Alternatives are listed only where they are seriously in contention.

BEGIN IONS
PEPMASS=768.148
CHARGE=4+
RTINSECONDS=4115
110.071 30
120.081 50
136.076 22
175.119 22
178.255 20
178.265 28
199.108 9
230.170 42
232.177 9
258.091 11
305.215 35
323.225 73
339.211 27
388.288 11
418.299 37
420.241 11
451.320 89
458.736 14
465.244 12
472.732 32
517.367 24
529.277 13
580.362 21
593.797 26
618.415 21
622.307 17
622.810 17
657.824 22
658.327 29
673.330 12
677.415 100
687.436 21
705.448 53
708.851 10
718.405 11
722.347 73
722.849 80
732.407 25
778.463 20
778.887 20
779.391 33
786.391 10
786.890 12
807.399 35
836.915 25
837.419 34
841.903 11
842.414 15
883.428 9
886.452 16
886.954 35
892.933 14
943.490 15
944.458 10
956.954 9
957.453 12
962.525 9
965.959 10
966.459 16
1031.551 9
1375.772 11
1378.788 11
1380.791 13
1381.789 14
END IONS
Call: (+304.21)-DLC(+57.02)GGHLEGAEIGSTEITFTPEK(+304.21)
Probability: 0.99
Modified residues: a TMTpro tag on the N-terminus, carbamidomethylation on C3 and a TMTpro tag on K23; Formula: C121[13C]14H215N29[15N]4O45S; Explained intensity: 53%; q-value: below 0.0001; From protein: RNA 3'-terminal phosphate cyclase (RtcA, Q9D7H3); Location: 61-83; Observed mass: 3068.563 Da
Matched peaks: 110.071 is imm. H, 120.081 is imm. F, 305.215 is intact tag, 339.211 is y3++, 420.241 is b1, 451.320 is y1, 472.732 is b6++, 529.277 is b7++, 580.362 is y2, 593.797 is b8++, 622.307 is b9++, 622.810 is b9++ iso1, 657.824 is b10++, 658.327 is b10++ iso1, 677.415 is y3, 722.347 is b11++, 722.849 is b11++ iso1, 778.463 is y4, 778.887 is b12++, 779.391 is b12++ iso1, 807.399 is b5, 841.903 is b14-H2O++, 944.458 is b6, 956.954 is b16-H2O++, 957.453 is b16-H2O++ iso1, 965.959 is b16++, 966.459 is b16++ iso1

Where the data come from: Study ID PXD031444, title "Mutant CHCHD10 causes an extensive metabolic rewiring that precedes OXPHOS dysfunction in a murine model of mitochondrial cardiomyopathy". The sample was taken from Mus musculus. Conditions of this sample: material: heart. The enzyme used for digestion was trypsin. Run on Orbitrap Fusion Lumos, fragmented with HCD.